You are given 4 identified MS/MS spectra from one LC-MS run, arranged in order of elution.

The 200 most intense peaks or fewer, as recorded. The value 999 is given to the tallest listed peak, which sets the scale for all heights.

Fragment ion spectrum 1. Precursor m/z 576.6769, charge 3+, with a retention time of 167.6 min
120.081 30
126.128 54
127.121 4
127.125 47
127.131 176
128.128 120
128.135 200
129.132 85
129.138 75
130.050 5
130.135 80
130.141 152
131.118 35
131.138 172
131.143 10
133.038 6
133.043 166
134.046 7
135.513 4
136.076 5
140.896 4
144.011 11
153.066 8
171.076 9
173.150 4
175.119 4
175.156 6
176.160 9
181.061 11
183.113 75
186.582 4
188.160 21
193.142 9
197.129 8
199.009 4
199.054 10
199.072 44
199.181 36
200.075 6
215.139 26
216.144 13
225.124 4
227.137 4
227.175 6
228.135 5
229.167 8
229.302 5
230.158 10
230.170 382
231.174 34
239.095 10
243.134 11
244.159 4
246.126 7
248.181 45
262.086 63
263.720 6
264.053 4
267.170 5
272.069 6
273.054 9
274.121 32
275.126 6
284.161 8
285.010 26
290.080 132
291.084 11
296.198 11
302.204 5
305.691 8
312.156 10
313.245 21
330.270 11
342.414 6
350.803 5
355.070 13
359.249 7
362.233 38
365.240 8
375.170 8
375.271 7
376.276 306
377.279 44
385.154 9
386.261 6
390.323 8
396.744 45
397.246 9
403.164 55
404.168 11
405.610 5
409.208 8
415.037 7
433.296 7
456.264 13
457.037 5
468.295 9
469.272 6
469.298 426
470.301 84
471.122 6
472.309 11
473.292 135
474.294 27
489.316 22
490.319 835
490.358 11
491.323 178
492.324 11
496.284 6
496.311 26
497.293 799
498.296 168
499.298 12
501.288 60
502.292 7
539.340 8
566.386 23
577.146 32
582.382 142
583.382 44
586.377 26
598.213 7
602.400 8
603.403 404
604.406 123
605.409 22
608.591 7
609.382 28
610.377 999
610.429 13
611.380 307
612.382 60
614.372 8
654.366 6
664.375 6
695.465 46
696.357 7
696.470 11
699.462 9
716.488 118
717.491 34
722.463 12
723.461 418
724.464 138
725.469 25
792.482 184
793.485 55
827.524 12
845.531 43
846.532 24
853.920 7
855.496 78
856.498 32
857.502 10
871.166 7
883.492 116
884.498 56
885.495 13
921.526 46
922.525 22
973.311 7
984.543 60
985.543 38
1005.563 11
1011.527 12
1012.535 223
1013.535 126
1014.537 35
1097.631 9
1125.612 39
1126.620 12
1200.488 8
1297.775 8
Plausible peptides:
* (+229.16)-D(-18.01)GIILC(+57.02)ELINK(+229.16)	fairly confident
Annotated peaks: 126.128 tag reporter, 127.121 tag reporter, 127.125 tag reporter, 127.131 tag reporter, 128.128 tag reporter, 128.135 tag reporter, 129.132 tag reporter, 129.138 tag reporter, 130.135 tag reporter, 130.141 tag reporter, 131.138 tag reporter, 131.143 tag reporter, 133.043 imm. C(cam), 134.046 imm. C(cam) isotope, 199.181 internal II-CO, 215.139 internal EL-CO, 225.124 internal EL-H2O, 227.175 internal II, 228.135 internal IN, 230.170 whole tag, 231.174 whole tag isotope, 243.134 internal EL, 246.126 internal LC(+57.02)-CO, 262.086 internal C(+57.02)E-CO, 272.069 internal C(+57.02)E-H2O, 274.121 internal LC(+57.02), 275.126 internal LC(+57.02) isotope, 290.080 internal C(+57.02)E, 291.084 internal C(+57.02)E isotope, 302.204 y3++, 359.249 y1-NH3+, 376.276 y1+, 377.279 y1+ isotope, 385.154 internal LC(+57.02)E-H2O, 403.164 internal LC(+57.02)E, 404.168 internal LC(+57.02)E isotope, 469.298 a3+, 470.301 a3+ isotope, 472.309 y2-H2O+, 473.292 y2-NH3+, 474.294 y2-NH3+ isotope, 490.319 y2+, 491.323 y2+ isotope, 492.324 y2+ 2nd isotope, 497.293 b3+, 498.296 b3+ isotope, 499.298 b3+ 2nd isotope, 582.382 a4+, 583.382 a4+ isotope, 586.377 y3-NH3+, 603.403 y3+, 604.406 y3+ isotope, 605.409 y3+ 2nd isotope, 610.377 b4+, 611.380 b4+ isotope, 612.382 b4+ 2nd isotope, 695.465 a5+, 696.470 a5+ isotope, 699.462 y4-NH3+, 716.488 y4+, 717.491 y4+ isotope, 723.461 b5+, 724.464 b5+ isotope, 725.469 b5+ 2nd isotope, 827.524 y5-H2O+, 845.531 y5+, 846.532 y5+ isotope, 855.496 a6+, 856.498 a6+ isotope, 857.502 a6+ 2nd isotope, 883.492 b6+, 884.498 b6+ isotope, 885.495 b6+ 2nd isotope, 984.543 a7+, 985.543 a7+ isotope, 1005.563 y6+, 1012.535 b7+, 1013.535 b7+ isotope, 1014.537 b7+ 2nd isotope, 1097.631 a8+, 1125.612 b8+, 1126.620 b8+ isotope

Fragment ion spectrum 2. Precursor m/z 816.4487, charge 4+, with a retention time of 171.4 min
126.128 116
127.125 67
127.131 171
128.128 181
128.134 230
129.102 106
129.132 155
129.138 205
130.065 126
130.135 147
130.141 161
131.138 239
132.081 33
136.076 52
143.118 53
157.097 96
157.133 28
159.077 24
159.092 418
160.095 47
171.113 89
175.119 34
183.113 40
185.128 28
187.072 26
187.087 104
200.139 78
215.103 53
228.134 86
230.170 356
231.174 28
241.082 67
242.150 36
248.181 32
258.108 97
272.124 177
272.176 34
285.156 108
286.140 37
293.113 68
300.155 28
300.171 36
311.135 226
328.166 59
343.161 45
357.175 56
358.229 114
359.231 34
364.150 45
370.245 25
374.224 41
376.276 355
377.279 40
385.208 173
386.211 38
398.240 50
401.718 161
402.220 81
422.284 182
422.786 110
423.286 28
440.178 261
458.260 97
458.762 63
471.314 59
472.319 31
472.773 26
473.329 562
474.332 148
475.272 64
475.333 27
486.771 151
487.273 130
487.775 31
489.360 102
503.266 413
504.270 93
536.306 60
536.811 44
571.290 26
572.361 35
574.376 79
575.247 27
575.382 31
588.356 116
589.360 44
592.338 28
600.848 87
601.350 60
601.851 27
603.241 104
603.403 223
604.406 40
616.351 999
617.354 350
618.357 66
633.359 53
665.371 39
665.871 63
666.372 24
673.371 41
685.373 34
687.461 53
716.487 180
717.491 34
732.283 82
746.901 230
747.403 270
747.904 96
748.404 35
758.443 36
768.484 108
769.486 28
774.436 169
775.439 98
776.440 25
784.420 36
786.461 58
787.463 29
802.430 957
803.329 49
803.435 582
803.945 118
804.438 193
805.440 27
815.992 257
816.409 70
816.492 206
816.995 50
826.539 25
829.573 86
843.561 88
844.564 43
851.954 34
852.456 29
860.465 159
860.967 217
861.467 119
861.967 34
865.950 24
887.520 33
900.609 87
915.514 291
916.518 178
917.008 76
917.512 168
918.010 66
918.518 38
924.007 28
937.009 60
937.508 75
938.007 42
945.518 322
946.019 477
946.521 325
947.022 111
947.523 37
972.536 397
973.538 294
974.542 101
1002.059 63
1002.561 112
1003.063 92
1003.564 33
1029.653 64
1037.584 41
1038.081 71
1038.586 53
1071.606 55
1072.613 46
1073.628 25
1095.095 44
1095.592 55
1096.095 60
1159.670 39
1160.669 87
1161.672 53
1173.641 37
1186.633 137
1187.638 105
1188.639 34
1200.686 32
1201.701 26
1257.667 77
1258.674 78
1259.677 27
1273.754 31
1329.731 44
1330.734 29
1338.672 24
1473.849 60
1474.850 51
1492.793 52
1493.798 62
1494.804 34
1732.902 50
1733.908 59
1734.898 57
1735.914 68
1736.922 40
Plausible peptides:
* (+229.16)-GSELWLGVDALGLNIYEQNDRLTPK(+229.16) isolated at M+3	confident
Annotated peaks: 126.128 tag reporter, 127.125 tag reporter, 127.131 tag reporter, 128.128 tag reporter, 128.134 tag reporter, 129.102 internal GV-CO, 129.132 tag reporter, 129.138 tag reporter, 130.135 tag reporter, 130.141 tag reporter, 131.138 tag reporter, 136.076 imm. Y, 143.118 internal LG-CO, 157.097 internal GV, 157.133 internal AL-CO, 159.077 internal DA-CO, 159.092 imm. W, 160.095 imm. W isotope, 171.113 internal LG, 185.128 internal AL, 187.072 internal DA, 200.139 internal LN-CO, 215.103 internal VD, 228.134 internal LN, 230.170 whole tag, 231.174 whole tag isotope, 242.150 internal ALG, 258.108 internal EQ, 272.124 internal GVD, 272.176 internal LW-CO, 285.156 internal GLN, 286.140 internal VDA, 293.113 internal YE, 300.155 internal DAL, 300.171 internal LW, 343.161 internal GVDA, 357.175 internal DALG, 374.224 b2+, 376.276 y1+, 377.279 y1+ isotope, 385.208 internal LGVD, 386.211 internal LGVD isotope, 398.240 internal LGLN, 422.284 y5++, 422.786 y5++ isotope, 423.286 y5++ 2nd isotope, 473.329 y2+, 474.332 y2+ isotope, 475.272 a3+, 475.333 y2+ 2nd isotope, 503.266 b3+, 504.270 b3+ isotope, 574.376 y3+, 575.382 y3+ isotope, 588.356 a4+, 589.360 a4+ isotope, 592.338 y8-NH3++, 600.848 y8++, 601.350 y8++ isotope, 601.851 y8++ 2nd isotope, 616.351 b4+, 617.354 b4+ isotope, 618.357 b4+ 2nd isotope, 665.371 y9++, 665.871 y9++ isotope, 666.372 y9++ 2nd isotope, 687.461 y4+, 746.901 y10++, 747.403 y10++ isotope, 747.904 y10++ 2nd isotope, 748.404 y10++ 3rd isotope, 774.436 a5+, 775.439 a5+ isotope, 776.440 a5+ 2nd isotope, 784.420 b5-H2O+, 802.430 b5+, 803.435 b5+ isotope, 804.438 b5+ 2nd isotope, 805.440 b5+ 3rd isotope, 826.539 y5-NH3+, 843.561 y5+, 844.564 y5+ isotope, 851.954 y12-NH3++, 852.456 y12-NH3++ isotope, 860.465 y12++, 860.967 y12++ isotope, 861.467 y12++ 2nd isotope, 861.967 y12++ 3rd isotope, 887.520 a6+, 915.514 b6+, 916.518 b6+ isotope, 917.008 y13++, 917.512 y13++ isotope, 918.010 y13++ 2nd isotope, 918.518 y13++ 3rd isotope, 937.009 y14-NH3++, 937.508 y14-NH3++ isotope, 938.007 y14-NH3++ 2nd isotope, 945.518 y14++, 946.019 y14++ isotope, 946.521 y14++ 2nd isotope, 947.022 y14++ 3rd isotope, 972.536 b7+, 973.538 b7+ isotope, 974.542 b7+ 2nd isotope, 1002.059 y15++, 1002.561 y15++ isotope, 1003.063 y15++ 2nd isotope, 1003.564 y15++ 3rd isotope, 1037.584 y16++, 1038.081 y16++ isotope, 1038.586 y16++ 2nd isotope, 1071.606 b8+, 1072.613 b8+ isotope, 1095.095 y17++, 1095.592 y17++ isotope, 1096.095 y17++ 2nd isotope, 1186.633 b9+, 1187.638 b9+ isotope, 1188.639 b9+ 2nd isotope, 1200.686 y8+, 1257.667 b10+, 1258.674 b10+ isotope, 1259.677 b10+ 2nd isotope, 1329.731 y9+, 1330.734 y9+ isotope, 1492.793 y10+, 1493.798 y10+ isotope, 1494.804 y10+ 2nd isotope

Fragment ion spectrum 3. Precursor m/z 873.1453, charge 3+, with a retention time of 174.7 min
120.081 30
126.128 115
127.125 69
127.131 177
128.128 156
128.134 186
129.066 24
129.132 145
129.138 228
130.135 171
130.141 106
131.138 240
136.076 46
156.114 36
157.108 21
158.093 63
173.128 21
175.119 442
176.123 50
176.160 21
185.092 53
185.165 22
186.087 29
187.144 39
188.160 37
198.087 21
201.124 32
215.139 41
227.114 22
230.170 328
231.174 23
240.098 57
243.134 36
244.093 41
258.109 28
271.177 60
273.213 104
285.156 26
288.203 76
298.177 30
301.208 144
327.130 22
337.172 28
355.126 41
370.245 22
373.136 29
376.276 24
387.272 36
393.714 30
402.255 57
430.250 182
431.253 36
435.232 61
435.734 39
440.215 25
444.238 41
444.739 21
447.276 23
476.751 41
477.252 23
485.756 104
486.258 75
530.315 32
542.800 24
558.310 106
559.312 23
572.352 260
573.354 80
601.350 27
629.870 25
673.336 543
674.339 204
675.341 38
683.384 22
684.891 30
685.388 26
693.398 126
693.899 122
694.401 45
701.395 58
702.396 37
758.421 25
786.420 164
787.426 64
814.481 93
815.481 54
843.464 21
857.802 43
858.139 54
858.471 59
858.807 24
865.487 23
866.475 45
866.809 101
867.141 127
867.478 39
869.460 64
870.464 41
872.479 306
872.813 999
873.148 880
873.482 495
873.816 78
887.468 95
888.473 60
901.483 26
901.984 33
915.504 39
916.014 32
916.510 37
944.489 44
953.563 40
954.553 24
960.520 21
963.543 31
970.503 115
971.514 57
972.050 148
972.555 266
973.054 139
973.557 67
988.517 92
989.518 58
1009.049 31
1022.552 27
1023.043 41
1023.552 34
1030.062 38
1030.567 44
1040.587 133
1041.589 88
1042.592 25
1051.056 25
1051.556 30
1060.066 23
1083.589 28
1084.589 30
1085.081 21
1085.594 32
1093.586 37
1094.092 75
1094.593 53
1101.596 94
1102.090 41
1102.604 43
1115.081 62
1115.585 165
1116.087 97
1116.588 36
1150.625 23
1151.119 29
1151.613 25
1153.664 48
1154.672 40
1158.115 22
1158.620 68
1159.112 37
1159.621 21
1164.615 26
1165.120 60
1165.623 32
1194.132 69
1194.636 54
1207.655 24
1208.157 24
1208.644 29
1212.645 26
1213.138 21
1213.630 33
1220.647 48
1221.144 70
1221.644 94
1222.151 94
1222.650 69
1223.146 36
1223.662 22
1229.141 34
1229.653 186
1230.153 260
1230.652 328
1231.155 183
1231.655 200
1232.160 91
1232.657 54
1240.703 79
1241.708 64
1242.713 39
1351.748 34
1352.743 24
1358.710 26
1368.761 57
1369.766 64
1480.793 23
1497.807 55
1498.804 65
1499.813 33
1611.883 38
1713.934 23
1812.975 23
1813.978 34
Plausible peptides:
* (+229.16)-AEQDITTLEQSISRLEGQVLR isolated at M+2	confident
Annotated peaks: 126.128 tag reporter, 127.125 tag reporter, 127.131 tag reporter, 128.128 tag reporter, 128.134 tag reporter, 129.132 tag reporter, 129.138 tag reporter, 130.135 tag reporter, 130.141 tag reporter, 131.138 tag reporter, 157.108 y1-H2O+, 158.093 y1-NH3+, 173.128 internal SI-CO, 175.119 y1+, 176.123 y1+ isotope, 186.087 internal GQ, 187.144 internal IT-CO, 201.124 internal SI, 215.139 internal IT, 230.170 whole tag, 231.174 whole tag isotope, 240.098 internal EQ-H2O, 243.134 internal LE, 244.093 internal QD, 258.109 internal EQ, 271.177 y2-NH3+, 273.213 a1+, 285.156 internal GQV, 288.203 y2+, 301.208 b1+, 355.126 internal EQD-H2O, 370.245 y3-NH3+, 373.136 internal EQD, 387.272 y3+, 402.255 a2+, 430.250 b2+, 431.253 b2+ isotope, 530.315 a3+, 558.310 b3+, 559.312 b3+ isotope, 572.352 y5+, 573.354 y5+ isotope, 673.336 b4+, 674.339 b4+ isotope, 675.341 b4+ 2nd isotope, 683.384 y6-H2O+, 684.891 y12-NH3++, 685.388 y12-NH3++ isotope, 693.398 y12++, 693.899 y12++ isotope, 694.401 y12++ 2nd isotope, 701.395 y6+, 702.396 y6+ isotope, 758.421 a5+, 786.420 b5+, 787.426 b5+ isotope, 814.481 y7+, 815.481 y7+ isotope, 866.475 precursor-H2O+++, 866.809 precursor-NH3+++, 867.141 precursor-NH3+++ isotope, 867.478 precursor-NH3+++ 2nd isotope, 869.460 b6-H2O+, 870.464 b6-H2O+ isotope, 872.479 precursor+++, 872.813 precursor+++ isotope, 873.148 precursor+++ 2nd isotope, 873.482 precursor+++ 3rd isotope, 887.468 b6+, 888.473 b6+ isotope, 901.483 b14++, 901.984 b14++ isotope, 915.504 y16++, 960.520 a7+, 963.543 y17-NH3++, 970.503 b7-H2O+, 971.514 b7-H2O+ isotope, 972.050 y17++, 972.555 y17++ isotope, 973.054 y17++ 2nd isotope, 973.557 y17++ 3rd isotope, 988.517 b7+, 989.518 b7+ isotope, 1022.552 b16++, 1040.587 y9-NH3+, 1041.589 y9-NH3+ isotope, 1042.592 y9-NH3+ 2nd isotope, 1051.056 b17++, 1051.556 b17++ isotope, 1083.589 b8-H2O+, 1084.589 b8-H2O+ isotope, 1085.594 b8-H2O+ 2nd isotope, 1093.586 y19++, 1094.092 y19++ isotope, 1094.593 y19++ 2nd isotope, 1101.596 b8+, 1102.604 b8+ isotope, 1115.081 b18++, 1115.585 b18++ isotope, 1116.087 b18++ 2nd isotope, 1116.588 b18++ 3rd isotope, 1153.664 y10-NH3+, 1154.672 y10-NH3+ isotope, 1158.115 y20++, 1158.620 y20++ isotope, 1159.112 y20++ 2nd isotope, 1159.621 y20++ 3rd isotope, 1164.615 b19++, 1165.120 b19++ isotope, 1165.623 b19++ 2nd isotope, 1240.703 y11-NH3+, 1241.708 y11-NH3+ isotope, 1242.713 y11-NH3+ 2nd isotope, 1358.710 b10+, 1368.761 y12-NH3+, 1369.766 y12-NH3+ isotope, 1497.807 y13-NH3+, 1498.804 y13-NH3+ isotope, 1499.813 y13-NH3+ 2nd isotope, 1812.975 y16-NH3+, 1813.978 y16-NH3+ isotope

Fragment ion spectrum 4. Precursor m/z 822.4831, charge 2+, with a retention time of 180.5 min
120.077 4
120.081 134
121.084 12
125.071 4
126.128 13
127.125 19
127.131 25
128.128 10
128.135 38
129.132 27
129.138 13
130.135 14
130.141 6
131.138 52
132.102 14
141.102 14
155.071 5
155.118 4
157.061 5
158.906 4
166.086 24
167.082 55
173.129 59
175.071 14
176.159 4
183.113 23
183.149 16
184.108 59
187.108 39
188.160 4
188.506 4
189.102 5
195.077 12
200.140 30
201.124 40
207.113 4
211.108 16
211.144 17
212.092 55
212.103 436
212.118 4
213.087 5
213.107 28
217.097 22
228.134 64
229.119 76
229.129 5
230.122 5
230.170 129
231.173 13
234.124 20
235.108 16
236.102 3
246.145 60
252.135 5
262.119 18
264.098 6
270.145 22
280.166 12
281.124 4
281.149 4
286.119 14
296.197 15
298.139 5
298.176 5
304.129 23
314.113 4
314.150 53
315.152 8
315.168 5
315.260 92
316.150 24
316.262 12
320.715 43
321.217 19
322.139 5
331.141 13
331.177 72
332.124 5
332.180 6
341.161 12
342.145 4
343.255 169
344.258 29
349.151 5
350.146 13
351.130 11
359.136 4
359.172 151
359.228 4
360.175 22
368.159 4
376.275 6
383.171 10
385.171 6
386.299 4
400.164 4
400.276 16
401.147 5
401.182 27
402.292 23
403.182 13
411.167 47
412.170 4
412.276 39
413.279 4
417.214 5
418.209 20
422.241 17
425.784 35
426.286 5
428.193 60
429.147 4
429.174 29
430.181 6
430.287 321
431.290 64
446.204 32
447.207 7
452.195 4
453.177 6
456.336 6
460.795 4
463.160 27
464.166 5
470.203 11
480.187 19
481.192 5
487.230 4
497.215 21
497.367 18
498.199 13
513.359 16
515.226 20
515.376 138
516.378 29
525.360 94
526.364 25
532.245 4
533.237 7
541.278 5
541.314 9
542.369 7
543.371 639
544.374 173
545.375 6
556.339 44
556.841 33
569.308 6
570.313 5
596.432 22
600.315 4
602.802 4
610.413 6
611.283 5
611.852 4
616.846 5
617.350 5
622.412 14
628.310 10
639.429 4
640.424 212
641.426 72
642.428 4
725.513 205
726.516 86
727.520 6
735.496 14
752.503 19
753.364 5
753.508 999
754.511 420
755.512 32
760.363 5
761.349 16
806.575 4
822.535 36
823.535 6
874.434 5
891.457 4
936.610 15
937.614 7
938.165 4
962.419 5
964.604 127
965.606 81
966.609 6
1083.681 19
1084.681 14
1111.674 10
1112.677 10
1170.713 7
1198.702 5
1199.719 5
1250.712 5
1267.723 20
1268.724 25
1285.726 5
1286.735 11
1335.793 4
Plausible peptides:
* (+229.16)-ISLPLPNFSSLNL	confident
Annotated peaks: 120.081 imm. F, 121.084 imm. F isotope, 126.128 tag reporter, 127.125 tag reporter, 127.131 tag reporter, 128.128 tag reporter, 128.135 tag reporter, 129.132 tag reporter, 129.138 tag reporter, 130.135 tag reporter, 130.141 tag reporter, 131.138 tag reporter, 132.102 y1+, 157.061 internal SS-H2O, 173.129 internal SL-CO, 175.071 internal SS, 183.113 internal SL-H2O, 183.149 internal LP-CO, 184.108 internal PN-CO, 201.124 internal SL, 207.113 internal FS-CO, 211.144 internal LP, 212.103 internal PN, 213.107 internal PN isotope, 217.097 internal FS-H2O, 228.134 y2-H2O+, 229.119 y2-NH3+, 230.122 y2-NH3+ isotope, 230.170 whole tag, 231.173 whole tag isotope, 234.124 internal NF-CO, 235.108 internal FS, 246.145 y2+, 262.119 internal NF, 280.166 internal SLP-H2O, 298.176 internal SLP, 304.129 internal FSS-H2O, 315.168 internal SLN, 315.260 a1+, 316.262 a1+ isotope, 322.139 internal FSS, 331.141 internal NFS-H2O, 343.255 b1+, 344.258 b1+ isotope, 349.151 internal NFS, 359.172 internal PNF, 359.228 y3+, 360.175 internal PNF isotope, 402.292 a2+, 412.276 b2-H2O+, 413.279 b2-H2O+ isotope, 422.241 internal PLPN, 430.287 b2+, 431.290 b2+ isotope, 446.204 internal PNFS, 447.207 internal PNFS isotope, 515.376 a3+, 516.378 a3+ isotope, 525.360 b3-H2O+, 526.364 b3-H2O+ isotope, 533.237 internal PNFSS, 543.371 b3+, 544.374 b3+ isotope, 545.375 b3+ 2nd isotope, 569.308 internal PLPNF, 570.313 internal PLPNF isotope, 622.412 b4-H2O+, 640.424 b4+, 641.426 b4+ isotope, 642.428 b4+ 2nd isotope, 725.513 a5+, 726.516 a5+ isotope, 727.520 a5+ 2nd isotope, 735.496 b5-H2O+, 753.508 b5+, 754.511 b5+ isotope, 755.512 b5+ 2nd isotope, 874.434 y8-NH3+, 891.457 y8+, 936.610 a7+, 937.614 a7+ isotope, 964.604 b7+, 965.606 b7+ isotope, 966.609 b7+ 2nd isotope, 1083.681 a8+, 1084.681 a8+ isotope, 1111.674 b8+, 1112.677 b8+ isotope, 1170.713 a9+, 1198.702 b9+, 1267.723 b10-H2O+, 1268.724 b10-H2O+ isotope, 1285.726 b10+

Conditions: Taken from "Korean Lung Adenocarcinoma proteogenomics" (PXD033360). Sampled organism(s): Homo sapiens. Enzyme: trypsin. The spectra come from Q Exactive, and fragmentation was by HCD.